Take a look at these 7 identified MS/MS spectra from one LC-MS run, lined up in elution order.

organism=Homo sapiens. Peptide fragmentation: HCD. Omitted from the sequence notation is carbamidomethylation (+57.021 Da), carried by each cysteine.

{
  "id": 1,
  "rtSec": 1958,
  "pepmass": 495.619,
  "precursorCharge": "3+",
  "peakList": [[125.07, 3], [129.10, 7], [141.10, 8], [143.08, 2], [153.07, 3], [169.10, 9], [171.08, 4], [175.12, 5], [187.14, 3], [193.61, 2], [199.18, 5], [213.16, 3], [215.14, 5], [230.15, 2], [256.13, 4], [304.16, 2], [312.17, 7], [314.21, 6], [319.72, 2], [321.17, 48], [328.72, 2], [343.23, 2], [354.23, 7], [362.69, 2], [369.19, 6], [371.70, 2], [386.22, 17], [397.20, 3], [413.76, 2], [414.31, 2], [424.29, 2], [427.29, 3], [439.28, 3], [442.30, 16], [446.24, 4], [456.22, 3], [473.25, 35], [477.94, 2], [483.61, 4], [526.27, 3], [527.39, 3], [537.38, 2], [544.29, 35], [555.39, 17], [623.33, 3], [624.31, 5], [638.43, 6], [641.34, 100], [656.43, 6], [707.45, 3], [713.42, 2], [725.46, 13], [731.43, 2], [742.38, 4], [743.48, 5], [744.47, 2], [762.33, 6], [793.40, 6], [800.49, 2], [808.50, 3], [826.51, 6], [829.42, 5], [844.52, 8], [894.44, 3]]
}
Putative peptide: KTLVITSTPASPNR [almost certain, 99%]
Interpreted peaks: {"141.10": "int. PA-CO", "169.10": "int. PA", "175.12": "y1", "187.14": "int. TL-CO", "193.61": "y3^2", "213.16": "int. LV", "215.14": "int. TL", "230.15": "b2", "256.13": "int. PAS", "312.17": "y6-H2O^2", "314.21": "int. TLV", "319.72": "b6-H2O^2", "321.17": "y6^2", "328.72": "b6^2", "343.23": "b3", "362.69": "y7-H2O^2", "369.19": "y3-NH3", "371.70": "y7^2", "386.22": "y3", "413.76": "b8-H2O^2", "414.31": "a4", "424.29": "b4-H2O", "427.29": "int. TLVI", "442.30": "b4", "456.22": "y4-NH3", "473.25": "y4", "526.27": "y5-H2O", "527.39": "a5", "537.38": "b5-H2O", "544.29": "y5", "555.39": "b5", "623.33": "y6-H2O", "624.31": "y6-NH3", "638.43": "b6-H2O", "641.34": "y6", "656.43": "b6", "725.46": "b7-H2O", "742.38": "y7", "826.51": "b8-H2O", "829.42": "y8", "844.52": "b8"}

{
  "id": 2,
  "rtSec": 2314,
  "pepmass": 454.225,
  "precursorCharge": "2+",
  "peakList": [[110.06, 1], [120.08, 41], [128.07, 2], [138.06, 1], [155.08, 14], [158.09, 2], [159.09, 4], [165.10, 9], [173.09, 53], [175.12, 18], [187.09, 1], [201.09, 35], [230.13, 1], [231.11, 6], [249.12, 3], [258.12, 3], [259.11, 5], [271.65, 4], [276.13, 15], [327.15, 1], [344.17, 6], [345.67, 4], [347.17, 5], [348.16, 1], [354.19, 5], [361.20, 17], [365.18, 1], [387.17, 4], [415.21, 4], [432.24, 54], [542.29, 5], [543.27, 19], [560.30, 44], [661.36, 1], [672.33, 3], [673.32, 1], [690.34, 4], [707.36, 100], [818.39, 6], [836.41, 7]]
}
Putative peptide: AEFQAWR [almost certain, 99%]
Interpreted peaks: {"120.08": "F immonium", "158.09": "y1-NH3", "159.09": "W immonium", "173.09": "a2", "175.12": "y1", "201.09": "b2", "230.13": "int. AW-CO", "258.12": "int. AW", "276.13": "int. FQ", "344.17": "y2-NH3", "345.67": "y5-NH3^2", "347.17": "int. FQA", "348.16": "b3", "354.19": "y5^2", "361.20": "y2", "415.21": "y3-NH3", "432.24": "y3", "542.29": "y4-H2O", "543.27": "y4-NH3", "560.30": "y4", "690.34": "y5-NH3", "707.36": "y5", "818.39": "y6-H2O", "836.41": "y6"}

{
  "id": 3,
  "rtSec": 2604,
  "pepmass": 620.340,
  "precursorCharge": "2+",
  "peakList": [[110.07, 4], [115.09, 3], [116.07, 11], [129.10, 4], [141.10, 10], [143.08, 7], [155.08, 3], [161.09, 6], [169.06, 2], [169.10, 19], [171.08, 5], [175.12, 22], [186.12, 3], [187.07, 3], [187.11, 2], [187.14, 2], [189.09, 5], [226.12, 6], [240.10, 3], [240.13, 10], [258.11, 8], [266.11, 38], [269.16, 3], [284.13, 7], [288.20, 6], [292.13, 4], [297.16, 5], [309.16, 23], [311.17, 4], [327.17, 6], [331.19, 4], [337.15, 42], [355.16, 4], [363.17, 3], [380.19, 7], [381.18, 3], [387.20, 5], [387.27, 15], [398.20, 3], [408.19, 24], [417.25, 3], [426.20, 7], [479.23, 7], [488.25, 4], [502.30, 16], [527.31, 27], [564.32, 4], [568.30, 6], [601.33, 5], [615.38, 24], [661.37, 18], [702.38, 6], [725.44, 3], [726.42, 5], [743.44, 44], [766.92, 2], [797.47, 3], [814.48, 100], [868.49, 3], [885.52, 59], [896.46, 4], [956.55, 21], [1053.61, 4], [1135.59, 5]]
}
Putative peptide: EGPAAAQLDVLR [almost certain, 99%]
Interpreted peaks: {"115.09": "int. AA-CO", "141.10": "int. PA-CO", "143.08": "int. AA", "155.08": "int. GP", "169.06": "b2-H2O", "169.10": "int. PA", "175.12": "y1", "187.07": "b2", "226.12": "int. GPA", "240.13": "int. PAA", "266.11": "b3-H2O", "284.13": "b3", "288.20": "y2", "297.16": "int. GPAA", "311.17": "int. PAAA", "327.17": "a4", "337.15": "b4-H2O", "355.16": "b4", "387.27": "y3", "398.20": "a5", "408.19": "b5-H2O", "426.20": "b5", "479.23": "b6-H2O", "502.30": "y4", "527.31": "y10^2", "615.38": "y5", "725.44": "y6-H2O", "743.44": "y6", "814.48": "y7", "868.49": "y8-NH3", "885.52": "y8", "956.55": "y9", "1053.61": "y10"}

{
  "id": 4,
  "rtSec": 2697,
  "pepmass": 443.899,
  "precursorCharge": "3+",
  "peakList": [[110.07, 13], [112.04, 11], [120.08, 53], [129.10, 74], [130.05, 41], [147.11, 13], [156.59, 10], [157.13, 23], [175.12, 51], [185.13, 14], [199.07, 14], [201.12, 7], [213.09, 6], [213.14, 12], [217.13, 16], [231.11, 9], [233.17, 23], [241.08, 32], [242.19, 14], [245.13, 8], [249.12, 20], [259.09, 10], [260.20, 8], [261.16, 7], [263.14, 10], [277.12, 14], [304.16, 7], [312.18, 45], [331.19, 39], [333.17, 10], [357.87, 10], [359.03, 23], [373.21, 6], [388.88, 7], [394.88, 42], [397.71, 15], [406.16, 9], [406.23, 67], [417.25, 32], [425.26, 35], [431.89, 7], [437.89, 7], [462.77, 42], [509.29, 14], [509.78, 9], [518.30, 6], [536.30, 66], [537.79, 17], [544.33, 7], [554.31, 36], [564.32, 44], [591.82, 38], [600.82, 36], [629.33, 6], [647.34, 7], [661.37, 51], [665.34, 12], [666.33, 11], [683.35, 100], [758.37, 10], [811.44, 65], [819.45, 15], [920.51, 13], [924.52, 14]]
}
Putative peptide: [Acetyl]-SEFLKEELHR [almost certain, 99%]
Interpreted peaks: {"110.07": "H immonium", "120.08": "F immonium", "130.05": "b1", "156.59": "y2^2", "175.12": "y1", "213.14": "y3^2", "233.17": "int. FL-CO", "241.08": "b2-H2O", "242.19": "int. LK", "249.12": "int. EF-CO", "261.16": "int. FL", "277.12": "int. EF", "312.18": "y2", "333.17": "y5-H2O^2", "357.87": "y8^3", "397.71": "y6-NH3^2", "406.16": "b3", "406.23": "y6^2", "425.26": "y3", "437.89": "p-H2O^3", "462.77": "y7^2", "518.30": "int. EFLK", "536.30": "y8^2", "554.31": "y4", "591.82": "y9-H2O^2", "600.82": "y9^2", "629.33": "b5-H2O", "647.34": "b5", "665.34": "y5-H2O", "683.35": "y5", "758.37": "b6-H2O", "811.44": "y6", "924.52": "y7"}

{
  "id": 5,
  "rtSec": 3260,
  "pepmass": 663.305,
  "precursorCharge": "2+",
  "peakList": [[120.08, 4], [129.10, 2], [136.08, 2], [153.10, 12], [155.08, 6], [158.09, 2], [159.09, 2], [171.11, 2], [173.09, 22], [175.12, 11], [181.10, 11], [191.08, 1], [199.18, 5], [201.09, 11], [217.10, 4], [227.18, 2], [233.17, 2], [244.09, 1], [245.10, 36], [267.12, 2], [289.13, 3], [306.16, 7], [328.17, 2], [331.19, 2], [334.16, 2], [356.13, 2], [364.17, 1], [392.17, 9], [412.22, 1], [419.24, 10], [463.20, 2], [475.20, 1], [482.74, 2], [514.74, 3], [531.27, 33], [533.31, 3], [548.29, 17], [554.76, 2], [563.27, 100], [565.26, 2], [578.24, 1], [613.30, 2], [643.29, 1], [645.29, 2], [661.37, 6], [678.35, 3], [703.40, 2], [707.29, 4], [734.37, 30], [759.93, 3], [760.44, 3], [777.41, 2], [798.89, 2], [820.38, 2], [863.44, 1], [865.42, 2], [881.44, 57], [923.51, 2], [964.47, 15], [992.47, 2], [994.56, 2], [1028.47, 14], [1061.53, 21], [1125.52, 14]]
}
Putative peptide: AEPM[Oxidation]FWEIMR [almost certain, 99%]
Interpreted peaks: {"120.08": "F immonium", "158.09": "y1-NH3", "159.09": "W immonium", "173.09": "a2", "175.12": "y1", "201.09": "b2", "217.10": "int. PM[Oxidation]-CO", "245.10": "int. PM[Oxidation]", "289.13": "y2-NH3", "306.16": "y2", "334.16": "int. FW", "392.17": "int. PM[Oxidation]F", "419.24": "y3", "463.20": "int. FWE", "482.74": "y7-CH4SO^2", "514.74": "y7^2", "531.27": "y8-CH4SO^2", "548.29": "y4", "563.27": "y8^2", "578.24": "int. PM[Oxidation]FW", "707.29": "int. PM[Oxidation]FWE", "734.37": "y5", "881.44": "y6", "964.47": "y7-CH4SO", "1028.47": "y7", "1061.53": "y8-CH4SO", "1125.52": "y8"}

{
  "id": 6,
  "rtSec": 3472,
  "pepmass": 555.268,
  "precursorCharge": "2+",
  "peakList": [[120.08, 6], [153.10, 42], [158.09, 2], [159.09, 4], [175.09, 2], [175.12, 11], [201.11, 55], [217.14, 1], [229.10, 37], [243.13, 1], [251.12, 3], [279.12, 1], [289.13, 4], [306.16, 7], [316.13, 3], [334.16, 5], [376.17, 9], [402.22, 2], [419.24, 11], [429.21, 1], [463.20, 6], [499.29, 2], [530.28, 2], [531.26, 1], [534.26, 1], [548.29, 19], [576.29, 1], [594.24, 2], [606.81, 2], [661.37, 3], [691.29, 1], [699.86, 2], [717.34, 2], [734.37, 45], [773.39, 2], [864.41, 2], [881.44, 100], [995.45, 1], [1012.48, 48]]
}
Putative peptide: PMFWEIMR [almost certain, 99%]
Interpreted peaks: {"120.08": "F immonium", "158.09": "y1-NH3", "159.09": "W immonium", "175.12": "y1", "201.11": "a2", "229.10": "b2", "243.13": "int. EI", "251.12": "int. MF-CO", "279.12": "int. MF", "289.13": "y2-NH3", "306.16": "y2", "316.13": "int. WE", "334.16": "int. FW", "376.17": "b3", "402.22": "y3-NH3", "419.24": "y3", "429.21": "int. WEI", "463.20": "int. FWE", "530.28": "y4-H2O", "531.26": "y4-NH3", "548.29": "y4", "576.29": "int. FWEI", "594.24": "int. MFWE", "691.29": "b5", "717.34": "y5-NH3", "734.37": "y5", "864.41": "y6-NH3", "881.44": "y6", "995.45": "y7-NH3", "1012.48": "y7"}

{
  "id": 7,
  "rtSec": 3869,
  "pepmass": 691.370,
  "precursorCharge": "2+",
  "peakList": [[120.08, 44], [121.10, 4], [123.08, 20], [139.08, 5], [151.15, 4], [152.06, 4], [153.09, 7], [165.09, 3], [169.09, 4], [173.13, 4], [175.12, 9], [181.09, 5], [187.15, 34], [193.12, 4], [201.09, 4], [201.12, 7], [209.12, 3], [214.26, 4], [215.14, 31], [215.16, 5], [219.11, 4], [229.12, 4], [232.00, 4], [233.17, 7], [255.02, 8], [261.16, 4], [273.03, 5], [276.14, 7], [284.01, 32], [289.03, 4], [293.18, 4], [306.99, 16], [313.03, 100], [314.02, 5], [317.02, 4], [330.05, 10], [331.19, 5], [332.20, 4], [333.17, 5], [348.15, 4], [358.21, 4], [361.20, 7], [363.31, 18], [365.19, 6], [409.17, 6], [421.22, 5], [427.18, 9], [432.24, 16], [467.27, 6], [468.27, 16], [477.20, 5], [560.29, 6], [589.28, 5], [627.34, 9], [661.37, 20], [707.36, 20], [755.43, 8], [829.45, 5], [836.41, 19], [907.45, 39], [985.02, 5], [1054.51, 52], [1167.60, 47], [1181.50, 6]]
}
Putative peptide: TILFAEFQAWR [almost certain, 99%]
Interpreted peaks: {"120.08": "F immonium", "175.12": "y1", "187.15": "a2", "201.09": "int. AE", "215.14": "b2", "219.11": "int. FA", "233.17": "int. LF-CO", "261.16": "int. LF", "276.14": "int. FQ", "348.15": "int. FAE", "361.20": "y2", "432.24": "y3", "560.29": "y4", "707.36": "y5", "836.41": "y6", "907.45": "y7", "1054.51": "y8", "1167.60": "y9"}